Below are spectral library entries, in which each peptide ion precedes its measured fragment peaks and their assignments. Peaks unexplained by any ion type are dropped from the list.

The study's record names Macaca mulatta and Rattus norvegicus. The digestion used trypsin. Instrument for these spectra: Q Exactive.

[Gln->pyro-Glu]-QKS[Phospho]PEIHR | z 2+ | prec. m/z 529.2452
84.045 3 a(1)
84.081 11 K-NH3 immonium
86.097 5 L/I immonium
112.087 9 R-NH3 immonium
175.119 64 y(1)
222.123 25 b(2)-H2O
227.101 2 internal PE
240.134 65 b(2)
308.115 82 b(5)-H2O(2+)
309.154 36 b(3)-H3PO4
312.177 36 y(2)
326.181 16 y(5)(2+)
360.692 100 y(6)-H3PO4(2+)
407.129 9 b(3)
425.261 48 y(3)
480.256 57 precursor-H3PO4(2+)
535.248 3 b(5)-H3PO4
536.293 9 y(4)-H2O
554.302 12 y(4)
633.340 3 y(5)-H2O
648.335 5 b(6)-H3PO4
651.356 88 y(5)
720.378 57 y(6)-H3PO4
785.391 4 b(7)-H3PO4
Confidence: 99%